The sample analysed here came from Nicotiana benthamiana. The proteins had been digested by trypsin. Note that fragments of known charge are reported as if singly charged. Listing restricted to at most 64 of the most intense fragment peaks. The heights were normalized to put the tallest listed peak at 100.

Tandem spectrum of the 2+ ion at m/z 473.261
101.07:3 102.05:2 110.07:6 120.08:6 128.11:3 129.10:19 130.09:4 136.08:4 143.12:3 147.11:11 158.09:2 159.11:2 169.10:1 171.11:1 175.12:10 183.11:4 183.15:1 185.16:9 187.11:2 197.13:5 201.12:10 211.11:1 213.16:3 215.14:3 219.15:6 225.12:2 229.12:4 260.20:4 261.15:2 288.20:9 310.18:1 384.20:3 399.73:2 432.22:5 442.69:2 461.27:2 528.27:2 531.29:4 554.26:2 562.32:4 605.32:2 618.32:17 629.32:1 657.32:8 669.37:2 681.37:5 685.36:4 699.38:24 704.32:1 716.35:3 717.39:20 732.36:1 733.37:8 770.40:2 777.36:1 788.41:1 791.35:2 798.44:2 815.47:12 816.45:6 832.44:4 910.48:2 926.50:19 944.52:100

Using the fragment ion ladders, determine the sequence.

The precursor's neutral mass is 944.507 Da, given m/z 473.261 and charge 2+.

y series, C-terminal end first, starting from the mass of water plus a proton (19.018):
y1 147.11: +128.09 = K
y2 261.15: +114.04 = N
y4 461.27: +200.12 = perhaps L/I + S, or T + V (order unknown)
y5 562.32: +101.05 = T
y6 699.38: +137.06 = H
y7 798.44: +99.06 = V
Interval from the last y ion to the full peptide (MH+): 147.07 = F

Putting the steps together: FVHT{200.12}NK. This is not a full sequence.

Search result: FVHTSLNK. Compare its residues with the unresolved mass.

SL accounts for the 200.12 gap (calc. 200.116).
Peptide mass: 944.508 Da (calculated).

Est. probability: 0.99
Fragment ions: [(110.07, "immonium H"), (120.08, "immonium F"), (129.10, "y1-H2O"), (130.09, "y1-NH3"), (147.11, "y1"), (219.15, "a2"), (261.15, "y2"), (384.20, "b3"), (399.73, "y7²⁺"), (461.27, "y4"), (562.32, "y5"), (681.37, "y6-H2O"), (699.38, "y6"), (798.44, "y7")]